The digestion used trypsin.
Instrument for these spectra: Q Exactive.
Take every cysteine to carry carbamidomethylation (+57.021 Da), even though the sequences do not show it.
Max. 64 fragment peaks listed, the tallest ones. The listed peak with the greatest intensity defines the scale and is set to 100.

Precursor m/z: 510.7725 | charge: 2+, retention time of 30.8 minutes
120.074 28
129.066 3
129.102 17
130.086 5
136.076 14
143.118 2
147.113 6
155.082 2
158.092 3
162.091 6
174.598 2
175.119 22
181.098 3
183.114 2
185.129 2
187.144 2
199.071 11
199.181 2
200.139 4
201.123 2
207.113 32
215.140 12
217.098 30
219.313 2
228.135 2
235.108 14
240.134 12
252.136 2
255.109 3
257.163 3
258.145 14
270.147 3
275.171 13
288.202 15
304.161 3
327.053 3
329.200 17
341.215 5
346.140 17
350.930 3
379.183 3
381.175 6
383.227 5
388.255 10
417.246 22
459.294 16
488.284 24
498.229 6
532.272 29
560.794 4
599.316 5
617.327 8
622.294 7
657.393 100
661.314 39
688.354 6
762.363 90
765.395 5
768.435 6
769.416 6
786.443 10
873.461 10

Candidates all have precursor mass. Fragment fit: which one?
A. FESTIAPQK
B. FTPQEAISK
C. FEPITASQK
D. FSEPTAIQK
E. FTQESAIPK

D, that is, FSEPTAIQK. Matched fragment ions of the b and y series: 5 for A, 2 for B, 3 for C, 9 for D and 2 for E.

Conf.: 99%
Peak annotations: [(147.113, "y1"), (275.171, "y2"), (388.255, "y3"), (459.294, "y4"), (657.393, "y6"), (329.200, "y6 2+"), (786.443, "y7"), (873.461, "y8"), (235.108, "b2"), (129.102, "y1-H2O"), (130.086, "y1-NH3"), (257.163, "y2-H2O"), (258.145, "y2-NH3"), (768.435, "y7-H2O"), (769.416, "y7-NH3"), (217.098, "b2-H2O"), (346.140, "b3-H2O"), (207.113, "a2"), (185.129, "int AI"), (252.136, "int PTA-H2O"), (270.147, "int PTA"), (383.227, "int PTAI")]